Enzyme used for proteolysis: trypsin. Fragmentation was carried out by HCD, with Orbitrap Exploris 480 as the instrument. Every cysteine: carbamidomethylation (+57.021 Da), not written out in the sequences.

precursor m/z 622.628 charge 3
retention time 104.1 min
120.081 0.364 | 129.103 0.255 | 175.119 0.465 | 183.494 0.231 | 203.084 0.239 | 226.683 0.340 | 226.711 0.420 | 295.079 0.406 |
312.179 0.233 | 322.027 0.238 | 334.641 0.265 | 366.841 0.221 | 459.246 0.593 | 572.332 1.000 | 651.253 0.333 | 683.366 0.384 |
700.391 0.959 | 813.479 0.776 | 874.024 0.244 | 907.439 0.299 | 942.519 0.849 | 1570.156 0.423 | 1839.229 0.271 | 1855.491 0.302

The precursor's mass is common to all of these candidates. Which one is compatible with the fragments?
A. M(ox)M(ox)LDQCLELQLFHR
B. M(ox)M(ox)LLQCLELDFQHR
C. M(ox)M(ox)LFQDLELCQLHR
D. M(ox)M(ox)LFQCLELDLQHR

(A)
The b and y ions that match come to 9 for A, 3 for B, 3 for C and 3 for D.

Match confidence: 0.99
What each peak is: y4 (572.332), y5 (700.391), y7 (942.519), y6 (813.479), y3 (459.246), y1 (175.119), b2 (295.079), y5-NH3 (683.366), F immonium (120.081), b5 (651.253), y2 (312.179)